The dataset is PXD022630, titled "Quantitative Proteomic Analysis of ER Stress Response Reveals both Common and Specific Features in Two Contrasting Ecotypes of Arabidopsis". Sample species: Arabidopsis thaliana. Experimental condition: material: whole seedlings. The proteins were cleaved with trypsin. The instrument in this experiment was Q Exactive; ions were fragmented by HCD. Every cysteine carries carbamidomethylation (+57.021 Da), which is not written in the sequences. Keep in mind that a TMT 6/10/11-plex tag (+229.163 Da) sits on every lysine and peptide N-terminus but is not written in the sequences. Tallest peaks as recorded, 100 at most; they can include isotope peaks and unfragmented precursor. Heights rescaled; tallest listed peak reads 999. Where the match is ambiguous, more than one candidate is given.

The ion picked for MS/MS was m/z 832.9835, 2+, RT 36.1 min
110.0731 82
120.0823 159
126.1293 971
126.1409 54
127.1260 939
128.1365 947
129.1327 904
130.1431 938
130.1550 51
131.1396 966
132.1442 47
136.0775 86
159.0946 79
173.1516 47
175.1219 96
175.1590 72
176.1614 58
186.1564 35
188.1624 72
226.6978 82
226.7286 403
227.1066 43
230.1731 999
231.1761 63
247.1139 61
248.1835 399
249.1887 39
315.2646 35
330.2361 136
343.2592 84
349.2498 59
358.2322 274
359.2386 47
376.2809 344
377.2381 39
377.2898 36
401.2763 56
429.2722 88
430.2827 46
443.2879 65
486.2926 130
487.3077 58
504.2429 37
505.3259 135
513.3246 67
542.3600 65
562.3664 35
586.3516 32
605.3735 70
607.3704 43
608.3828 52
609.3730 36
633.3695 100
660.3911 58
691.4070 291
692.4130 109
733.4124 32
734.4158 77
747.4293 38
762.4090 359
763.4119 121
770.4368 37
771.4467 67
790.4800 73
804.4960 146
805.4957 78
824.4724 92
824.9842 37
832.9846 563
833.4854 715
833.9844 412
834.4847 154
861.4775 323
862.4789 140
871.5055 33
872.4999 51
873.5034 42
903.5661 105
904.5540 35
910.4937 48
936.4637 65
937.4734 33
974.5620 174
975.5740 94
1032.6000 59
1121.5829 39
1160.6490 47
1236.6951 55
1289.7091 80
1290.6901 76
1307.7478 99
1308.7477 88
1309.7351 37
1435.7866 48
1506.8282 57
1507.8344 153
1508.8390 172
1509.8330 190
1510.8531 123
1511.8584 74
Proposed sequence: QAGFEVIWEK (prob. 0.99)
Molecular formula: C73[13C]8H123N15[15N]2O20
Theoretical neutral mass: 1663.9339 Da
Error: +11.1 ppm
Measured neutral mass: 1663.952 Da
Interpreted peaks:
120.0823 → imm F
126.1293 → reporter ion
127.1260 → reporter ion
128.1365 → reporter ion
129.1327 → reporter ion
130.1431 → reporter ion
131.1396 → reporter ion
132.1442 → reporter ion isotope
159.0946 → imm W
230.1731 → tag ion
231.1761 → tag ion isotope
330.2361 → a1
358.2322 → b1
359.2386 → b1 isotope
376.2809 → y1
377.2898 → y1 isotope
401.2763 → a2
429.2722 → b2
430.2827 → b2 isotope
443.2879 → y5-H2O++
486.2926 → b3
487.3077 → y2-H2O
505.3259 → y2
605.3735 → a4
633.3695 → b4
691.4070 → y3
692.4130 → y3 isotope
734.4158 → a5
762.4090 → b5
763.4119 → b5 isotope
804.4960 → y4
805.4957 → y4 isotope
824.4724 → prec-NH3++
824.9842 → prec-NH3++ isotope
832.9846 → prec++
833.4854 → a6
834.4847 → a6 isotope
861.4775 → b6
862.4789 → b6 isotope
903.5661 → y5
904.5540 → y5 isotope
974.5620 → b7
975.5740 → b7 isotope
1032.6000 → y6
1160.6490 → b8
1236.6951 → y8
1289.7091 → b9
1290.6901 → y9-NH3
1307.7478 → y9
1308.7477 → y9 isotope
1309.7351 → y9 2nd isotope